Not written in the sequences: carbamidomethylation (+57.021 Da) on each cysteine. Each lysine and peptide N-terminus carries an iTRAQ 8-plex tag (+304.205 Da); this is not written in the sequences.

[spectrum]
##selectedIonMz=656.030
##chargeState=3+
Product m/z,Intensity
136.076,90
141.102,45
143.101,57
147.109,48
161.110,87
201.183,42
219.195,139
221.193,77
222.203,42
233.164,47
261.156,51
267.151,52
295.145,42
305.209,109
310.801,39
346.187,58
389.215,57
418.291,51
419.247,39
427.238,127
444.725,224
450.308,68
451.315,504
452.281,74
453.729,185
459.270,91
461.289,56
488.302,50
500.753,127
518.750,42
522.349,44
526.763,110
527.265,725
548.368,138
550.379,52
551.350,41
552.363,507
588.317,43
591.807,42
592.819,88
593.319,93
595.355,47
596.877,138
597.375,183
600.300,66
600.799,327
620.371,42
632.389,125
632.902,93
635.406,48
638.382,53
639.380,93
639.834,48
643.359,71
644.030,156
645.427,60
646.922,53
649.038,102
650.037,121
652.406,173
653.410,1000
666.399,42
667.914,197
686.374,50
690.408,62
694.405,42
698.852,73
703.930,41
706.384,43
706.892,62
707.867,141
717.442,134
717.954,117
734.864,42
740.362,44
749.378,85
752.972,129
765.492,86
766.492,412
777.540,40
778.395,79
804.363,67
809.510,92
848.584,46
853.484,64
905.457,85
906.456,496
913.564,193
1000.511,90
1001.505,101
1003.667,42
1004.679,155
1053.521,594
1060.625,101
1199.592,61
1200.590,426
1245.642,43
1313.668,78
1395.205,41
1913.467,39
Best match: NTNGSQFFITTK, very strong, 99%
Molecular formula: C74[13C]14H140N22[15N]2O26 | Backbone bonds with an ion: 7 of 11 | Protein: Peptidyl-prolyl cis-trans isomerase (PTTT1_LOCUS1991, A0A8J9SMB7) | Location: 41-52
Peak labels:
653.410 → y3
1053.521 → b7
552.363 → y2
451.315 → y1
906.456 → b6
1200.590 → b8
766.492 → y4
913.564 → y5
305.209 → cleaved tag
1060.625 → y6
778.395 → b5
1313.668 → b9
635.406 → y3-H2O

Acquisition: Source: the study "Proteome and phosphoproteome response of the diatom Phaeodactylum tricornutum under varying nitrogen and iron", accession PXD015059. The specimen is from Phaeodactylum tricornutum. Sample conditions: material: cells. enzyme=trypsin. The instrument was LTQ Orbitrap Velos.